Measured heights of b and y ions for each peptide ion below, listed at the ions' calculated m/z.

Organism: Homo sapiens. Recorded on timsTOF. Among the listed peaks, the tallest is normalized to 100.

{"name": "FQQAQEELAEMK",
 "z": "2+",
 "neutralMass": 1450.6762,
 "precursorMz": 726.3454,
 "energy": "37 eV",
 "mass_to_charge": [276.134, 404.193, 407.196, 475.230, 478.233, 591.317, 603.289, 720.360, 732.331, 849.402, 861.374, 977.461, 1045.495, 1048.498, 1176.557, 1304.615],
 "RelativeIntensity": [100.00, 27.47, 56.15, 19.68, 24.58, 52.05, 34.84, 13.94, 29.91, 51.22, 13.11, 40.99, 28.69, 35.25, 47.95, 15.98],
 "ann": ["b2", "b3", "y3", "b4", "y4", "y5", "b5", "y6", "b6", "y7", "b7", "y8", "b9", "y9", "y10", "y11"]}

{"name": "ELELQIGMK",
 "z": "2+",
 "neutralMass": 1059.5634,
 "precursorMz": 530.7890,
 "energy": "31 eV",
 "mass_to_charge": [278.153, 335.175, 448.259, 576.317, 689.401, 783.425, 818.444, 931.528],
 "RelativeIntensity": [14.90, 44.24, 47.61, 55.27, 16.82, 24.04, 100.00, 20.19],
 "ann": ["y2", "y3", "y4", "y5", "y6", "b7", "y7", "y8"]}

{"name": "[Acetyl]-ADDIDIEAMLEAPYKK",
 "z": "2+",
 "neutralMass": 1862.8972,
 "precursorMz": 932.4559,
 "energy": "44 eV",
 "mass_to_charge": [229.082, 275.208, 344.109, 438.271, 457.193, 535.324, 572.220, 606.361, 685.304, 735.404, 814.346, 848.488, 885.384, 979.528, 1016.424, 1050.565, 1129.508, 1179.608, 1258.551, 1292.692, 1329.588, 1407.719, 1520.803],
 "RelativeIntensity": [42.43, 28.20, 77.15, 23.44, 100.00, 78.03, 64.70, 38.28, 82.81, 59.33, 30.27, 32.93, 25.81, 44.80, 62.89, 30.86, 11.57, 36.21, 12.46, 23.74, 13.06, 29.08, 24.04],
 "ann": ["b2", "y2", "b3", "y3", "b4", "y4", "b5", "y5", "b6", "y6", "b7", "y7", "b8", "y8", "b9", "y9", "b10", "y10", "b11", "y11", "b12", "y12", "y13"]}

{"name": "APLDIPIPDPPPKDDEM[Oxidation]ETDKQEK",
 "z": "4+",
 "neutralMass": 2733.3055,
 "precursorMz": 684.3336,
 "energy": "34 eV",
 "mass_to_charge": [397.208, 404.214, 510.292, 532.309, 577.256, 607.345, 647.336, 692.283, 720.429, 748.384, 804.857, 901.909, 932.509, 1007.949],
 "RelativeIntensity": [34.84, 28.66, 38.77, 49.44, 100.00, 16.30, 43.82, 48.32, 32.59, 41.02, 61.23, 38.21, 57.86, 19.67],
 "ann": ["b4", "y3", "b5", "y4", "y9++", "b6", "y5", "y11++", "b7", "y6", "y13++", "y15++", "b9", "y17++"]}

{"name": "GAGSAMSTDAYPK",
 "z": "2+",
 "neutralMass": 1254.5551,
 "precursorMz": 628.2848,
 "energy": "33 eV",
 "mass_to_charge": [244.166, 273.119, 344.156, 407.229, 478.266, 593.293, 694.341, 781.373, 912.413, 983.450, 1070.482, 1127.504],
 "RelativeIntensity": [58.06, 45.80, 53.56, 45.17, 25.17, 38.72, 67.09, 100.00, 85.79, 77.44, 29.69, 43.24],
 "ann": ["y2", "b4", "b5", "y3", "y4", "y5", "y6", "y7", "y8", "y9", "y10", "y11"]}

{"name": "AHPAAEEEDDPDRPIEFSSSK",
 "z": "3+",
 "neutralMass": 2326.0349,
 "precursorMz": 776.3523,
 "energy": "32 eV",
 "mass_to_charge": [209.103, 577.273, 631.822, 689.336, 706.315, 960.424, 1059.977, 1262.638, 1377.664],
 "RelativeIntensity": [80.81, 39.21, 100.00, 88.82, 70.41, 27.20, 84.81, 73.58, 43.19],
 "ann": ["b2", "b6", "y11++", "y12++", "b7", "b17++", "y19++", "y11", "y12"]}

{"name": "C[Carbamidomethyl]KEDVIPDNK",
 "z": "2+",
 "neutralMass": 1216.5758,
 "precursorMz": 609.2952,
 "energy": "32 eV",
 "mass_to_charge": [261.156, 376.183, 473.235, 533.202, 586.320, 632.271, 745.355, 800.415, 929.457, 957.435, 1071.478],
 "RelativeIntensity": [62.21, 68.90, 100.00, 52.59, 56.30, 55.57, 38.53, 41.48, 38.53, 57.03, 77.78],
 "ann": ["y2", "y3", "y4", "b4", "y5", "b5", "b6", "y7", "y8", "b8", "b9"]}

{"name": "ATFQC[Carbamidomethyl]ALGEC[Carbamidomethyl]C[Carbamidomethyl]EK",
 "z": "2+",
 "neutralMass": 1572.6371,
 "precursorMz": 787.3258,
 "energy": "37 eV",
 "mass_to_charge": [448.219, 596.217, 608.250, 679.287, 725.259, 782.281, 792.371, 895.365, 966.402, 1126.433, 1254.491],
 "RelativeIntensity": [61.47, 30.27, 67.87, 66.99, 78.91, 40.36, 44.95, 76.12, 100.00, 66.99, 44.04],
 "ann": ["b4", "y4", "b5", "b6", "y5", "y6", "b7", "y7", "y8", "y9", "y10"]}

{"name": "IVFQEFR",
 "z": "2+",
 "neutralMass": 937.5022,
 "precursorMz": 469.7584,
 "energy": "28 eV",
 "mass_to_charge": [322.187, 360.228, 451.230, 579.289, 726.357, 825.425],
 "RelativeIntensity": [39.26, 6.95, 34.16, 21.68, 100.00, 25.15],
 "ann": ["y2", "b3", "y3", "y4", "y5", "y6"]}

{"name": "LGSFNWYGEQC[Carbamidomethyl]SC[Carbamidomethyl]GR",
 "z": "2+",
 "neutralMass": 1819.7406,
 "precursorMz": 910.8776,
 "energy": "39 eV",
 "mass_to_charge": [479.203, 519.256, 639.234, 705.336, 767.292, 868.399, 896.335, 953.356, 1116.420, 1182.521, 1302.499, 1416.542, 1646.636],
 "RelativeIntensity": [35.67, 84.47, 100.00, 62.79, 40.31, 54.25, 33.33, 41.87, 51.95, 56.59, 47.29, 38.77, 21.70],
 "ann": ["y4", "b5", "y5", "b6", "y6", "b7", "y7", "y8", "y9", "b10", "y10", "y11", "b14"]}

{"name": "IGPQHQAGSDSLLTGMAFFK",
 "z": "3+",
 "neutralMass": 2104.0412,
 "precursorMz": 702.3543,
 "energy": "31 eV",
 "mass_to_charge": [294.181, 396.224, 441.250, 457.744, 496.233, 512.287, 533.283, 539.749, 557.802, 596.291, 643.327, 652.833, 661.342, 700.349, 703.357, 722.861, 731.868, 732.379, 789.400, 797.388, 801.396, 832.907, 876.432, 906.441, 914.480, 919.449, 967.975, 979.975, 991.459, 996.486, 1027.564, 1078.491, 1114.597, 1191.575, 1229.623, 1304.659],
 "RelativeIntensity": [22.91, 31.27, 51.56, 32.15, 55.96, 74.90, 24.67, 68.26, 50.68, 70.51, 27.76, 45.83, 62.55, 54.20, 79.30, 30.83, 72.71, 29.08, 32.59, 36.13, 100.00, 57.28, 14.98, 31.71, 51.56, 39.65, 44.92, 44.04, 35.69, 61.23, 10.13, 18.51, 19.38, 16.74, 16.74, 28.64],
 "ann": ["y2", "b4", "y3", "y8++", "b10++", "y4", "b5", "b11++", "y10++", "b12++", "y5", "b13++", "b6", "y6", "b14++", "y14++", "b15++", "b7", "b8", "b16++", "y7", "b17++", "b9", "b18++", "y8", "y17++", "y18++", "b19++", "b10", "y19++", "y9", "b11", "y10", "b12", "y11", "b13"]}

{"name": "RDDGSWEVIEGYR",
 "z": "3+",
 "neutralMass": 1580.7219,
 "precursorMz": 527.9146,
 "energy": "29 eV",
 "mass_to_charge": [319.169, 338.182, 359.151, 387.162, 395.204, 423.672, 444.184, 473.207, 524.246, 526.264, 531.216, 637.330, 717.295, 736.399, 846.338, 865.441, 945.406],
 "RelativeIntensity": [41.41, 11.20, 35.67, 24.48, 67.97, 33.33, 28.12, 23.96, 70.31, 21.35, 51.56, 100.00, 44.02, 97.66, 72.12, 41.41, 40.62],
 "ann": ["y5++", "y2", "b6++", "b3", "y3", "b7++", "b4", "b8++", "y4", "y8++", "b5", "y5", "b6", "y6", "b7", "y7", "b8"]}